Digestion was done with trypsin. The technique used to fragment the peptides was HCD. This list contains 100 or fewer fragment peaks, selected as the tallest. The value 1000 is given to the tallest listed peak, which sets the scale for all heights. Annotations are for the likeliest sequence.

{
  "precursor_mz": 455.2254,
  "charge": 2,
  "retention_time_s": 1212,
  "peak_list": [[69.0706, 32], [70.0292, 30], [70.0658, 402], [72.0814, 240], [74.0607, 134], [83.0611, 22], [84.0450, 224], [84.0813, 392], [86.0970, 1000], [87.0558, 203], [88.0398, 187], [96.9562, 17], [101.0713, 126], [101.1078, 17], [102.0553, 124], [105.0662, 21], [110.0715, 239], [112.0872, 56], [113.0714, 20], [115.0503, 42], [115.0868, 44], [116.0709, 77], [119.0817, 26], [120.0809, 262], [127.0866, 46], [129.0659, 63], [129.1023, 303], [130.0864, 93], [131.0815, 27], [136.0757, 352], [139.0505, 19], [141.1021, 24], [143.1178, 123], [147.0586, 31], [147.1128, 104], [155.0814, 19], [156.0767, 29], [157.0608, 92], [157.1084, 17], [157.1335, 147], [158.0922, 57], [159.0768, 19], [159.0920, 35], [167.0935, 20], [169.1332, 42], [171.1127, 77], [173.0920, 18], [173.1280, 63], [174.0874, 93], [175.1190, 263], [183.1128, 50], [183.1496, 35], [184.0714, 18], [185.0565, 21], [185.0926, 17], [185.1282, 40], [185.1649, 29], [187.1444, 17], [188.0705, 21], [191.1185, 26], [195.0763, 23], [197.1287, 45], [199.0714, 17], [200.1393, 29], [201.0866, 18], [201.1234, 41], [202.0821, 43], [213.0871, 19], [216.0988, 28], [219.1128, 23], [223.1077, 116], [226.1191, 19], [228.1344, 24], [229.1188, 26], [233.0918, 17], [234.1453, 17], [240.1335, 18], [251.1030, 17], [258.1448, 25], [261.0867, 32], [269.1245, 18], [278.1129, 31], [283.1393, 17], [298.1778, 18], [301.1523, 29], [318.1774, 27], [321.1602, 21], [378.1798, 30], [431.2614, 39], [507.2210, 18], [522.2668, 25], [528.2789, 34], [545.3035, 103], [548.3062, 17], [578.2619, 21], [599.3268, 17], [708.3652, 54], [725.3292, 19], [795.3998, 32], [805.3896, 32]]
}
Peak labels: 175.1190 = y1 | 545.3035 = y4 | 708.3652 = y5 | 795.3998 = y6 | 202.0821 = b2 | 157.1084 = y1-H2O | 158.0922 = y1-NH3 | 528.2789 = y4-NH3 | 184.0714 = b2-H2O | 185.0565 = b2-NH3 | 87.0558 = a1 | 174.0874 = a2 | 84.0450 = E-H2O immonium | 86.0970 = L/I immonium | 101.0713 = Q immonium | 102.0553 = E immonium | 112.0872 = R-NH3 immonium | 136.0757 = Y immonium
Leading candidate: NSYQEIR
How sure: 0.90
Theoretical neutral mass: 908.4352 Da | Mass error: +1.2 ppm | Bond coverage: 4 of 6